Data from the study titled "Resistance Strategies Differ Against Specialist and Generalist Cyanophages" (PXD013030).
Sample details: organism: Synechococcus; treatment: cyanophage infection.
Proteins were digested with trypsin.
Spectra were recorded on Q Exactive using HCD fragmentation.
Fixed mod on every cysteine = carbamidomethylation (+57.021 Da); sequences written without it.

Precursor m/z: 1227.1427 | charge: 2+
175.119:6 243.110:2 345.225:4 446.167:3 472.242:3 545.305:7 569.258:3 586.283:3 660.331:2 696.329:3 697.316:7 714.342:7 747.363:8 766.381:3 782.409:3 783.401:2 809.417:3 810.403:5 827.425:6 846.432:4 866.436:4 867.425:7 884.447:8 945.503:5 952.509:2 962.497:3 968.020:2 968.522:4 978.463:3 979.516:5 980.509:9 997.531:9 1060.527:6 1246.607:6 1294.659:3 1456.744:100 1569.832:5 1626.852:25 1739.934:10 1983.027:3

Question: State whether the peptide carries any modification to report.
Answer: No, none.

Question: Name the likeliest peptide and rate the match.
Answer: LTDAANQLGIPLWDVVSDAEAVR
ID confidence: 0.99

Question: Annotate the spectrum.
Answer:
y1 175.119
y3 345.225
y5 545.305
y6 660.331
y7 747.363
y8 846.432
y9 945.503
y10 1060.527
y11 1246.607
y13 1456.744
y14 1569.832
y15 1626.852
y16 1739.934
b5 472.242
b6 586.283
b7 714.342
b8 827.425
b9 884.447
b10 997.531
b6-NH3 569.258
b7-H2O 696.329
b7-NH3 697.316
b8-H2O 809.417
b8-NH3 810.403
b9-H2O 866.436
b9-NH3 867.425
b10-H2O 979.516
b10-NH3 980.509
NQ internal 243.110

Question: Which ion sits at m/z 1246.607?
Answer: m/z 1246.607 corresponds to y11, i.e. the last 11 residues (WDVVSDAEAVR), charge 1+.

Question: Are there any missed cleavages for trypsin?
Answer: Missed sites: 0.